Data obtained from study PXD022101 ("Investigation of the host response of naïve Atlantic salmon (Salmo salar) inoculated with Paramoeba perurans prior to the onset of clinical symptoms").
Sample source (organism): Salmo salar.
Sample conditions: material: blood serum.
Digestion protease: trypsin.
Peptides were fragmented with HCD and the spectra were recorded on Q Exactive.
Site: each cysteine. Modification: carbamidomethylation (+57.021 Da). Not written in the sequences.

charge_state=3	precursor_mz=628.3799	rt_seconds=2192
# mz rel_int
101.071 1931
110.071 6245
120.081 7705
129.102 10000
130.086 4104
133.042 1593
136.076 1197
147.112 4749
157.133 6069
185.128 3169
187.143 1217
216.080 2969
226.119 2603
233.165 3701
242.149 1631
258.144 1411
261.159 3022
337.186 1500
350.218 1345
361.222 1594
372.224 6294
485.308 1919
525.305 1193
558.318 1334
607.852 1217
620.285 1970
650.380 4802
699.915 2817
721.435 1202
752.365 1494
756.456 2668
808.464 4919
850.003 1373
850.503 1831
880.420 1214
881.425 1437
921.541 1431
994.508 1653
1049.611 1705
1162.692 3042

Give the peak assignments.
  147.112 y1
  372.224 y3
  485.308 y4
  721.435 y6
  361.222 y6++
  850.003 y15++
  185.128 b2
  808.464 b8
  921.541 b9
  1049.611 b10
  525.305 b10++
  1162.692 b11
  650.380 b12++
  699.915 b13++
  756.456 b14++
  129.102 y1-H2O
  130.086 y1-NH3
  258.144 y2-NH3
  157.133 a2
  226.119 internal PQ
  242.149 internal IQ
  350.218 internal LHV
  101.071 Q immonium
  110.071 H immonium
  850.503 y15++ iso1

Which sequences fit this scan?
ALAARPLDIQLHVLPQK 0.99

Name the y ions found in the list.
y1, y3, y4, y6 and y15.

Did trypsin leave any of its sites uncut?
No, none.

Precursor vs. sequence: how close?
Calc. m/z 628.3790, error +1.4 ppm.